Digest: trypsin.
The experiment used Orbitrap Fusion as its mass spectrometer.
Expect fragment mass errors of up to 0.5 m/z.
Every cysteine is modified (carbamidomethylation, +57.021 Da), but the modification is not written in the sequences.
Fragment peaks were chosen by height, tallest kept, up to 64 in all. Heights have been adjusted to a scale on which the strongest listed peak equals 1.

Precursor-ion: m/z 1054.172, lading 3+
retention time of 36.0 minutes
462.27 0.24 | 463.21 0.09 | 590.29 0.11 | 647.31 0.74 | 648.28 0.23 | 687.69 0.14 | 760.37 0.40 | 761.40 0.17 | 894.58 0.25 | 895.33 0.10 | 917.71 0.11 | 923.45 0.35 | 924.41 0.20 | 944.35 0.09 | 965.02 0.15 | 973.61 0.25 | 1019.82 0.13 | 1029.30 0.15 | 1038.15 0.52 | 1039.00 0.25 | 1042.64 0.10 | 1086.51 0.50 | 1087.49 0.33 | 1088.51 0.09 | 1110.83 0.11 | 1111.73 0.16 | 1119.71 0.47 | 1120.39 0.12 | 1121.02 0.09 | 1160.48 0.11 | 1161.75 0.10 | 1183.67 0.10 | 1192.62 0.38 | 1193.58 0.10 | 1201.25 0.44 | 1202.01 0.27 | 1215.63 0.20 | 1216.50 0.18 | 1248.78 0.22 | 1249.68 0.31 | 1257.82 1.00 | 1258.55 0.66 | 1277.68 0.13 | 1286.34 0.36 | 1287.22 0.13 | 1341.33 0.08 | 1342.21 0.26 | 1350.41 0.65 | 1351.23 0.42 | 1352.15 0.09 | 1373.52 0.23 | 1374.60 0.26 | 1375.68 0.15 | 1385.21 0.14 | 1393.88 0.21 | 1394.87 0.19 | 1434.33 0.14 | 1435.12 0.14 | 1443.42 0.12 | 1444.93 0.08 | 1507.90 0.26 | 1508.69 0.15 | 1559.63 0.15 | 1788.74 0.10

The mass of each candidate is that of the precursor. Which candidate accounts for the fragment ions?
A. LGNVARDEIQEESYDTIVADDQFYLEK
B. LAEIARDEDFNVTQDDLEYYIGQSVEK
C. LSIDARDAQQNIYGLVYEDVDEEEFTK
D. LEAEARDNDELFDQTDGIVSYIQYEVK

Candidate B. Matched b and y ions by option: 2 for A, 22 for B, 3 for C and 3 for D.

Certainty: very high, 99%
Assignments:
- y4, 462.27
- y4 iso1, 463.21
- y5, 590.29
- y6, 647.31
- y6 iso1, 648.28
- y7, 760.37
- y7 iso1, 761.40
- y15++, 894.58
- y8, 923.45
- y8 iso1, 924.41
- b17++, 973.61
- b18++, 1038.15
- y9, 1086.51
- y9 iso1, 1087.49
- b19++, 1119.71
- b10, 1160.48
- b20++, 1201.25
- y10, 1215.63
- y10 iso1, 1216.50
- b21-H2O++, 1248.78
- b21++, 1257.82
- b22++, 1286.34
- b23-H2O++, 1341.33
- b23++, 1350.41
- b12, 1373.52
- b24++, 1393.88
- b25-H2O++, 1434.33
- b25++, 1443.42
- b26++, 1507.90